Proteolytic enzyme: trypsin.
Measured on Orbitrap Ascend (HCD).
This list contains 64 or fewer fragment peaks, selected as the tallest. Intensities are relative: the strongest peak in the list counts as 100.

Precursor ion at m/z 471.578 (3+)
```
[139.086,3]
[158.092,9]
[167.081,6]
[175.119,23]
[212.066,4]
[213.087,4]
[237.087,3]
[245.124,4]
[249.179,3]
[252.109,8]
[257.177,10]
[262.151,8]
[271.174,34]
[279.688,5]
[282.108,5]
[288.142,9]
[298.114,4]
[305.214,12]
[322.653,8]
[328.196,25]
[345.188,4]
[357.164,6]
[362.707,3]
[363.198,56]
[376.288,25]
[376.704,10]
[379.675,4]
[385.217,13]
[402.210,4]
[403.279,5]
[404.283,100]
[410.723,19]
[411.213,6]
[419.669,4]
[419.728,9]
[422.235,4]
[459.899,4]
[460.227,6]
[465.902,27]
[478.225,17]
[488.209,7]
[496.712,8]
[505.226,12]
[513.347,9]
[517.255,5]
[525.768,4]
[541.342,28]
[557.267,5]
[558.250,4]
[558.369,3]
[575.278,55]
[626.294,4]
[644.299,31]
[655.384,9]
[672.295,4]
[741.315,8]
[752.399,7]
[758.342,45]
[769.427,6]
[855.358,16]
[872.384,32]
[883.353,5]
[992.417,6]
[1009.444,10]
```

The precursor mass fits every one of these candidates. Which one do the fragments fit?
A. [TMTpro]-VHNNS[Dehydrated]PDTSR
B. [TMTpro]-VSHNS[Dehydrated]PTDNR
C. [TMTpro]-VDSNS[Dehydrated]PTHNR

Candidate A. b and y ions matched: 22 for A, 4 for B and 4 for C.

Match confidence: 90%
Fragment ions: 175.119 is y1, 262.151 is y2, 363.198 is y3, 478.225 is y4, 575.278 is y5, 288.142 is y5²⁺, 644.299 is y6, 322.653 is y6²⁺, 758.342 is y7, 379.675 is y7²⁺, 872.384 is y8, 1009.444 is y9, 505.226 is y9²⁺, 404.283 is b1, 541.342 is b2, 271.174 is b2²⁺, 655.384 is b3, 328.196 is b3²⁺, 769.427 is b4, 385.217 is b4²⁺, 419.728 is b5²⁺, 525.768 is b7²⁺, 158.092 is y1-NH3, 245.124 is y2-NH3, 345.188 is y3-H2O, 557.267 is y5-H2O, 558.250 is y5-NH3, 626.294 is y6-H2O, 741.315 is y7-NH3, 855.358 is y8-NH3, 992.417 is y9-NH3, 496.712 is y9-NH3²⁺, 752.399 is b4-NH3, 376.704 is b4-NH3²⁺, 410.723 is b5-H2O²⁺, 411.213 is b5-NH3²⁺, 517.255 is b7-NH3²⁺, 376.288 is a1, 513.347 is a2, 465.902 is parent-NH3³⁺, 139.086 is internal-S[Dehydrated]P-CO, 167.081 is internal-S[Dehydrated]P, 213.087 is internal-PD, 252.109 is internal-HN, 282.108 is internal-S[Dehydrated]PD, 298.114 is internal-NNS[Dehydrated], 305.214 is intact tag